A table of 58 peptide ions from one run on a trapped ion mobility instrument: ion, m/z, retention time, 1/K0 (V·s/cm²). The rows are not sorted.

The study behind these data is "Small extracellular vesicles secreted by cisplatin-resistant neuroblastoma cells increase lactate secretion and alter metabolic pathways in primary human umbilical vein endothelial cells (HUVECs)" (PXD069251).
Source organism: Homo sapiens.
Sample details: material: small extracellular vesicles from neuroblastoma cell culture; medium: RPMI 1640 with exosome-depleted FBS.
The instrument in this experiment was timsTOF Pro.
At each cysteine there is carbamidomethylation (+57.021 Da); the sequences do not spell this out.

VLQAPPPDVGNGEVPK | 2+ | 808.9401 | 25.1 min | 1.029
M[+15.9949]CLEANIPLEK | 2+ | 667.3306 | 28.5 min | 0.947
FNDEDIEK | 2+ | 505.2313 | 15.1 min | 0.852
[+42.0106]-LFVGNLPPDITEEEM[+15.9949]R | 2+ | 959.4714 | 49.6 min | 1.110
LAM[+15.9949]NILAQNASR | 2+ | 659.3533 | 21.4 min | 0.944
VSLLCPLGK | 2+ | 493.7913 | 34.5 min | 0.825
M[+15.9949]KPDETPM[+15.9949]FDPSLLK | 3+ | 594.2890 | 30.9 min | 0.789
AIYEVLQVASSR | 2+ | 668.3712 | 35.5 min | 0.967
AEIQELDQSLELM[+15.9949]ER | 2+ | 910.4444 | 36.2 min | 1.086
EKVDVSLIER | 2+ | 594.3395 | 22.8 min | 0.908
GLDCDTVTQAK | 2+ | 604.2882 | 14.9 min | 0.908
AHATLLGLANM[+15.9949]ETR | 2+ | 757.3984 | 24.8 min | 1.018
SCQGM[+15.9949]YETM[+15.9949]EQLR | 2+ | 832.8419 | 15.1 min | 1.026
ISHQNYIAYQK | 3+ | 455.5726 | 13.0 min | 0.748
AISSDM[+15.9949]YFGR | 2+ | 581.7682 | 21.7 min | 0.885
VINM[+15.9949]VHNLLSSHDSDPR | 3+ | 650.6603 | 20.0 min | 0.907
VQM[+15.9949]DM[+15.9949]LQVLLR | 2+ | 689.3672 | 34.6 min | 0.969
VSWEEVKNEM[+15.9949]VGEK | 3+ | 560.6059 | 21.6 min | 0.788
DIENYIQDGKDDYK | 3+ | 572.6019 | 26.4 min | 0.819
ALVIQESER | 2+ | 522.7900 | 17.9 min | 0.857
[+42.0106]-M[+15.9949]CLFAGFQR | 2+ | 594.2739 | 41.3 min | 0.876
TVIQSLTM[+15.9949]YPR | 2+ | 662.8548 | 31.4 min | 0.980
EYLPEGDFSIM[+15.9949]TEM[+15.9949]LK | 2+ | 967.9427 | 39.0 min | 1.154
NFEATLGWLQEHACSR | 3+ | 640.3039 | 40.4 min | 0.839
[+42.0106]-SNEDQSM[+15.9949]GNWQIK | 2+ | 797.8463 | 22.7 min | 1.006
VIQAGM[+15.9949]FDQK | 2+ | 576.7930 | 17.6 min | 0.892
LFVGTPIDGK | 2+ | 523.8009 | 29.0 min | 0.854
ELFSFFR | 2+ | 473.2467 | 45.1 min | 0.808
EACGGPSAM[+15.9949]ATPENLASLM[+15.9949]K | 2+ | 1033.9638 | 27.2 min | 1.155
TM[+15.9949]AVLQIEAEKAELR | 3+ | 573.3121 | 28.2 min | 0.878
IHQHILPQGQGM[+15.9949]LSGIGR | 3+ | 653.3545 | 21.5 min | 0.859
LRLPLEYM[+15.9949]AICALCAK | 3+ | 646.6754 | 42.6 min | 0.849
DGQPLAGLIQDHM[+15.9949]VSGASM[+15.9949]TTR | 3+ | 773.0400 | 31.7 min | 0.902
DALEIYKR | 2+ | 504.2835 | 18.4 min | 0.851
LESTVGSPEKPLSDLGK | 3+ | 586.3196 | 24.5 min | 0.826
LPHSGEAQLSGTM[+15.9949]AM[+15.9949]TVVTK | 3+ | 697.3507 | 19.5 min | 0.879
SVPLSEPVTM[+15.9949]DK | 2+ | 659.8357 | 20.9 min | 0.941
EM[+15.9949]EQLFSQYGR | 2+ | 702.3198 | 25.6 min | 0.954
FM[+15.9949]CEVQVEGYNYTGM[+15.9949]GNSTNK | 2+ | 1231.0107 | 27.6 min | 1.238
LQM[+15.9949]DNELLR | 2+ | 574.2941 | 20.6 min | 0.884
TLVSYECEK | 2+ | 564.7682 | 16.9 min | 0.888
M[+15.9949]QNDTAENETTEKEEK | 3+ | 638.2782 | 7.8 min | 0.884
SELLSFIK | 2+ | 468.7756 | 38.7 min | 0.826
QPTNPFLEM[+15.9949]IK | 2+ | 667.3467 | 33.6 min | 0.948
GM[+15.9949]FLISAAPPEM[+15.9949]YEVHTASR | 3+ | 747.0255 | 32.7 min | 0.908
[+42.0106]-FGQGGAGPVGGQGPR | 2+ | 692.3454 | 22.8 min | 0.944
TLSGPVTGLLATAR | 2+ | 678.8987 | 38.2 min | 0.958
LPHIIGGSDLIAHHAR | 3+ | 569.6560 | 23.1 min | 0.855
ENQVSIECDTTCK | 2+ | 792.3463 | 15.9 min | 0.988
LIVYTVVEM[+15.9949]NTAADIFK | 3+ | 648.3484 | 48.3 min | 0.908
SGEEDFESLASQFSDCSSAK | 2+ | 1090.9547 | 40.6 min | 1.208
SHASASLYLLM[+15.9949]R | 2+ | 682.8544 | 25.3 min | 0.968
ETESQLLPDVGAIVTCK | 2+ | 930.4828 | 43.7 min | 1.115
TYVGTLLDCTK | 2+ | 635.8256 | 30.9 min | 0.953
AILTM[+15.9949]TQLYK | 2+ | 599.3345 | 26.7 min | 0.918
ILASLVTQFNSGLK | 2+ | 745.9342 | 43.0 min | 1.006
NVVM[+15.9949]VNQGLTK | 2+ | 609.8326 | 18.6 min | 0.898
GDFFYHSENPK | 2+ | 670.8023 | 18.0 min | 0.979